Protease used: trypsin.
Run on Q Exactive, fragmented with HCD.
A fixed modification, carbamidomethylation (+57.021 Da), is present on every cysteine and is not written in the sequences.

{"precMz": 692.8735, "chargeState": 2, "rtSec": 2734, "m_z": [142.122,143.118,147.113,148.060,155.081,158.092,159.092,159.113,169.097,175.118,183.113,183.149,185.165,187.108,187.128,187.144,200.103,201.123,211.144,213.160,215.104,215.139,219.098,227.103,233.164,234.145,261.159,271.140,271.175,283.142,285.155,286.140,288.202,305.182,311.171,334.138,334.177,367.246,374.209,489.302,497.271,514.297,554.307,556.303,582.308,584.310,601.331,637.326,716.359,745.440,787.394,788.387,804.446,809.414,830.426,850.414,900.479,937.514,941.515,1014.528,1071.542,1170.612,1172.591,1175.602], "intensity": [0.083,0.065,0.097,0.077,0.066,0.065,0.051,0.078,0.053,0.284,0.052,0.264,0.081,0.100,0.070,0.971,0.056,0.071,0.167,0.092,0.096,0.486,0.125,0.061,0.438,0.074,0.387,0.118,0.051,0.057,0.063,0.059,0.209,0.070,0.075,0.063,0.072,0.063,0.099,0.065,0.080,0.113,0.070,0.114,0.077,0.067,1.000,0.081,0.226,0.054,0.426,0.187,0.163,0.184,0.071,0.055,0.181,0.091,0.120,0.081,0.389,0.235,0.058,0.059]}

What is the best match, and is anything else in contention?
TIVGNLADSPELR [almost certain]

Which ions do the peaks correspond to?
- y_1-NH3+, 158.092
- y_1+, 175.118
- int(IV-CO), 185.165
- a_2+, 187.144
- int(IV), 213.160
- b_2+, 215.139
- int(PE), 227.103
- int(VGN), 271.140
- y_2-NH3+, 271.175
- int(GNL), 285.155
- y_2+, 288.202
- y_4-NH3+, 497.271
- y_4+, 514.297
- y_5-NH3+, 584.310
- y_5+, 601.331
- y_6+, 716.359
- y_7+, 787.394
- y_8+, 900.479
- y_9+, 1014.528
- y_10+, 1071.542
- y_11+, 1170.612